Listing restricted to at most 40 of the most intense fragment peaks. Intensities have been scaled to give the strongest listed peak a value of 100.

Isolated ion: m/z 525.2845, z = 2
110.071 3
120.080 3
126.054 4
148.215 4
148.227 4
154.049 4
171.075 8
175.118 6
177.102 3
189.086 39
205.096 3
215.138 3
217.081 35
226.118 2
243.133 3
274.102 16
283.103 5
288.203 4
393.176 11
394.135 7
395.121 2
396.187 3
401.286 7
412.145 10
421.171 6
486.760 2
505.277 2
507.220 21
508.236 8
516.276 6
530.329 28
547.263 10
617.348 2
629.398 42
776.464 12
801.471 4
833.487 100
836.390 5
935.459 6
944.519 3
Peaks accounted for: 175.118 = y1; 288.203 = y2; 401.286 = y3; 530.329 = y4; 629.398 = y5; 776.464 = y6; 833.487 = y7; 217.081 = b2; 274.102 = b3; 421.171 = b4; 944.519 = y8-H2O; 189.086 = a2; 393.176 = a4; 516.276 = parent-H2O^2; 177.102 = int GF-CO; 205.096 = int GF; 215.138 = int EL-CO; 243.133 = int EL; 120.080 = imm F
Suggested sequence: SEGFVELIR
Probability correct: 99%
Molecular formula: C47H76N12O15; Precursor mass error: -0.8 ppm; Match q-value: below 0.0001; Stretches of unproven order: S1-E2

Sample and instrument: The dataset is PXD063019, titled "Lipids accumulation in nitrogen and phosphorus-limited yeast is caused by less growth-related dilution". Organisms in this study: Yarrowia lipolytica and Rhodotorula toruloides. Recorded for this sample: strain: IFO0880; material: cells; method: label-free data-dependent acquisition, Orbitrap Fusion Lumos. Peptides were generated by digestion with trypsin. How were the ions fragmented? By HCD.